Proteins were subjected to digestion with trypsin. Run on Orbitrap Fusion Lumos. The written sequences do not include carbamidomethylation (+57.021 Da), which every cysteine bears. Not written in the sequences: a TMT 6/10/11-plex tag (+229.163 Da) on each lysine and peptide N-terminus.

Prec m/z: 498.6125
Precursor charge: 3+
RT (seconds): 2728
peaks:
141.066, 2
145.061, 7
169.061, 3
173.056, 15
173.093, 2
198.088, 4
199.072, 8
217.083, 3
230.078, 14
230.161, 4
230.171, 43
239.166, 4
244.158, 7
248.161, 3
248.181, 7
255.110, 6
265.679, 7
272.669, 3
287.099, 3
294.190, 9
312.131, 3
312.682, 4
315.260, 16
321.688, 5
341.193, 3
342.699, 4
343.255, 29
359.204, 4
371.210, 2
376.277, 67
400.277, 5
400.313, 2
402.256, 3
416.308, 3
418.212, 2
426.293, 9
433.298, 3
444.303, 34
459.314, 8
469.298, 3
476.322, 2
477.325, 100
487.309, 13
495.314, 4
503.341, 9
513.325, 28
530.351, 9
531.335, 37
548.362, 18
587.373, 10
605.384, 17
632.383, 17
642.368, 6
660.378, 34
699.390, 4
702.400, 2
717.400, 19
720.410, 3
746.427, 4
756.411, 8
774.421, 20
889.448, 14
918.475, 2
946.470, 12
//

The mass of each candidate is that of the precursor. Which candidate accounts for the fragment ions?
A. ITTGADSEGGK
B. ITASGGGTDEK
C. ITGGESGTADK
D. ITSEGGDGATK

The answer is D. The number of matched b and y ions is 4 for A, 3 for B, 5 for C and 14 for D.

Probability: 99%
Assignments: internal GD-CO = 145.061 | internal GD = 173.056 | internal AT = 173.093 | internal SE-H2O = 199.072 | internal SE = 217.083 | internal GGD = 230.078 | y2-H2O(2+) = 230.161 | intact tag = 230.171 | y2(2+) = 239.166 | y3-H2O(2+) = 265.679 | internal GGDG = 287.099 | y4-H2O(2+) = 294.190 | a1 = 315.260 | b1 = 343.255 | y1 = 376.277 | a2 = 416.308 | b2-H2O = 426.293 | b2 = 444.303 | y2-H2O = 459.314 | y2 = 477.325 | a3 = 503.341 | b3-H2O = 513.325 | y3-H2O = 530.351 | b3 = 531.335 | y3 = 548.362 | y4-H2O = 587.373 | y4 = 605.384 | a4 = 632.383 | b4-H2O = 642.368 | b4 = 660.378 | b5-H2O = 699.390 | y5-H2O = 702.400 | b5 = 717.400 | y5 = 720.410 | a6 = 746.427 | b6-H2O = 756.411 | b6 = 774.421 | b7 = 889.448 | a8 = 918.475 | b8 = 946.470